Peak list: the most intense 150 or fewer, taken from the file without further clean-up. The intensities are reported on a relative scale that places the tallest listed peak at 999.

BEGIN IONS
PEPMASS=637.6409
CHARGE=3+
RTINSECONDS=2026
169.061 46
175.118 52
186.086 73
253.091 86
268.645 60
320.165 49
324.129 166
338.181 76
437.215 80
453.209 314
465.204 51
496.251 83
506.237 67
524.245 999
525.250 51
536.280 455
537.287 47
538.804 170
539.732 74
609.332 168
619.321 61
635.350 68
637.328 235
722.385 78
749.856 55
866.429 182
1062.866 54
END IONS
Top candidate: GQESAGIVTSDGSSVPTYR
Match confidence: very likely, 90%
Close rivals: none found
PTMs: none | Molecular formula: C79H127N23O32 | Explained intensity: 29% | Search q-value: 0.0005 | Observed mass: 1909.901 Da | Residues whose order the peaks leave open: G1-Q2, E3-D11, G12-S13, P16-T17
Ion assignments:
169.061  b2-NH3
175.118  y1
186.086  b2
268.645  y4^2
338.181  y2
536.280  y4
537.287  y4 iso1
635.350  y5
722.385  y6
866.429  y8

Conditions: The sample derives from Xenopus laevis. Proteins were subjected to digestion with trypsin. Instrument used: Q Exactive Plus.